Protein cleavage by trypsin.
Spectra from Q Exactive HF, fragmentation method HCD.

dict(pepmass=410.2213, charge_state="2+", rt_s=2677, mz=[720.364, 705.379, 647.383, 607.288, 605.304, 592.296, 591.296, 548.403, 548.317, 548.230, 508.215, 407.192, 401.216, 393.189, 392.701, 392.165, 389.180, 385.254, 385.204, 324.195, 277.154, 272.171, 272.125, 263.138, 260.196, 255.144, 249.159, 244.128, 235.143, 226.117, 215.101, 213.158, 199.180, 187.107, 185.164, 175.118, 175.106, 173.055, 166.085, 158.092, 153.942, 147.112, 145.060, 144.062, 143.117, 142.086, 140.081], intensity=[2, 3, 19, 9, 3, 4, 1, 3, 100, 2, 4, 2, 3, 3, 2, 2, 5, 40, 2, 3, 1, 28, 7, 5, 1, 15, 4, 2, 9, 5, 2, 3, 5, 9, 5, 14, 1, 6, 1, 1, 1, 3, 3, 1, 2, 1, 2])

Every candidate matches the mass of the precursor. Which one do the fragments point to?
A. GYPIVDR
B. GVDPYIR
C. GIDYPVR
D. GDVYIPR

The answer is D. The number of matched b and y ions is 1 for A, 3 for B, 1 for C and 8 for D.

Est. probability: 98%
Explained peaks: 145.06 (a2), 158.09 (y1-NH3), 173.06 (b2), 175.12 (y1), 187.11 (int DV-CO), 215.10 (int DV), 235.14 (int VY-CO), 244.13 (a3), 249.16 (int YI-CO), 255.14 (y2-NH3), 263.14 (int VY), 272.13 (b3), 272.17 (y2), 277.15 (int YI), 324.20 (y5++), 385.25 (y3), 401.22 (prec-H2O++), 548.32 (y4), 647.38 (y5)